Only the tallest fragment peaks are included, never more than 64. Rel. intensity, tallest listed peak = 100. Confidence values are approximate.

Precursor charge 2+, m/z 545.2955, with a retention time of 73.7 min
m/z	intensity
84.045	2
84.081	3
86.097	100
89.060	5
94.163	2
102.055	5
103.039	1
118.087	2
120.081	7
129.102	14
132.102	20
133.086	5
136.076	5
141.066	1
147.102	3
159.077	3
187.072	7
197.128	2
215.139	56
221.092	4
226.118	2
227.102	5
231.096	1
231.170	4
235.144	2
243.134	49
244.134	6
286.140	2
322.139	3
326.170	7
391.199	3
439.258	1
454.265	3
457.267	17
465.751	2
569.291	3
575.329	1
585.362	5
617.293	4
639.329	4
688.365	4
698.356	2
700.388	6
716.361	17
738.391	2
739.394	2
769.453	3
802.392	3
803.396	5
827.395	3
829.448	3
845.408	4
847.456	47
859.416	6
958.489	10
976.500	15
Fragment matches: y1 132.102, y2 231.170, y4 457.267, y5 585.362, y6 700.388, y7 847.456, y8 976.500, b2 243.134, b7 859.416, b8 958.489, y4-H2O 439.258, y7-H2O 829.448, a2 215.139, int(PE) 227.102, int(PEV) 326.170, int(FDK) 391.199, int(KPEV) 454.265, imm. E-H2O 84.045, imm. K-NH3 84.081, imm. L/I 86.097, imm. E 102.055, imm. F 120.081
Matches:
  IEFDKPEVL - 99%
Mods: none
Elemental formula: C51H80N10O16
Monoisotopic mass: 1088.5754 Da
Precursor mass error: +1.0 ppm
Share of listed intensity explained: 75%
Cleavages seen: 7 of 8
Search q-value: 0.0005
Protein: ATP-binding cassette sub-family C member 12 (ABCC12, Q96J65)
Organism: Homo sapiens
Neutral mass: 1088.576 Da

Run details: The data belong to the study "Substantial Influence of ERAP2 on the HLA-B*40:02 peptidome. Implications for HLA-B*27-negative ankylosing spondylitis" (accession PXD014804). Sample species: Homo sapiens. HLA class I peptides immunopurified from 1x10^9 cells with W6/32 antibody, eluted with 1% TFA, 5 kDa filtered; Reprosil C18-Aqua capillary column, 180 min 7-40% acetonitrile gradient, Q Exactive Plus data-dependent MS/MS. No enzymatic digestion preceded the measurement of these peptides. Fragmentation | HCD.